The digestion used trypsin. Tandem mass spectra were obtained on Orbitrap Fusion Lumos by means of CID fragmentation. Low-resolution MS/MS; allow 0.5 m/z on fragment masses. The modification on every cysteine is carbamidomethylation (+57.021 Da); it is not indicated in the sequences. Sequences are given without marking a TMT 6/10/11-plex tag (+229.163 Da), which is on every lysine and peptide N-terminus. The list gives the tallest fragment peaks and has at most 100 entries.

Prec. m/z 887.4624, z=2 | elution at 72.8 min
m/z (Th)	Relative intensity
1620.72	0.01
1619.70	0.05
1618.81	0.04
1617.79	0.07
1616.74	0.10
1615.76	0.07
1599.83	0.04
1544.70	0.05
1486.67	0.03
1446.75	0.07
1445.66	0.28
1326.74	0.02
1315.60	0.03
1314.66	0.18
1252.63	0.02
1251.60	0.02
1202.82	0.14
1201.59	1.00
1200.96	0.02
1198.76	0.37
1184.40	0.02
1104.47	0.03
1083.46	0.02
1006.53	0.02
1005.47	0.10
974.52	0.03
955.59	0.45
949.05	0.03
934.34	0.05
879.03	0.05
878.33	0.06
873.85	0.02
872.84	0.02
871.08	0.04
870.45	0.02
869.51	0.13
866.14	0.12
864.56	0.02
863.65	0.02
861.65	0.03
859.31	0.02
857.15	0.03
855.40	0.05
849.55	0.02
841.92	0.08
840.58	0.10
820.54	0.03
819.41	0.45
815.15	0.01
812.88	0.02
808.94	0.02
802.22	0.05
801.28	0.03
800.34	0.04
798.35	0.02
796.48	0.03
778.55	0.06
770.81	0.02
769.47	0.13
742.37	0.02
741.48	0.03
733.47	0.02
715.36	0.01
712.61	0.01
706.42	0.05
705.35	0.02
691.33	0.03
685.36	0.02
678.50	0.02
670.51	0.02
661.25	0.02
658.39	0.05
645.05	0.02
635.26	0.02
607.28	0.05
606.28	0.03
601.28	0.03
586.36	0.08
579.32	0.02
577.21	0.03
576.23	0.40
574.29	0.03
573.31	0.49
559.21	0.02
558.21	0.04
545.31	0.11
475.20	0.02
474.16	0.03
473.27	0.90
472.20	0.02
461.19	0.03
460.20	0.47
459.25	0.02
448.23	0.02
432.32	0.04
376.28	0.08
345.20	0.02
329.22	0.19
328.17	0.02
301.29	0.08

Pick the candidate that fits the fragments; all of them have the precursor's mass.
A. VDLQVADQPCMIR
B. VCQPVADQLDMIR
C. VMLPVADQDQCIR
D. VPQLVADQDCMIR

Selected: C, VMLPVADQDQCIR. b and y ions with a match: 9 for A, 5 for B, 23 for C and 5 for D.

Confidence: almost certain, 99%
Annotation:
1201.59  y10
573.31  b3
460.20  b2
819.41  y6
955.59  b7
576.23  y4
1198.76  b9
1445.66  y12
329.22  b1
1314.66  y11
769.47  b5
545.31  a3
1005.47  y8
840.58  b6
301.29  a1
1446.75  y12 isotope
934.34  y7
558.21  y4-H2O
1599.83  b12
432.32  a2
574.29  b3 isotope
577.21  y4 isotope
1315.60  y11 isotope
820.54  y6 isotope
1486.67  b11
601.28  y10²⁺
741.48  a5
691.33  y5
1104.47  y9
461.19  b2 isotope
448.23  y3
670.51  b4
1326.74  b10
1006.53  y8 isotope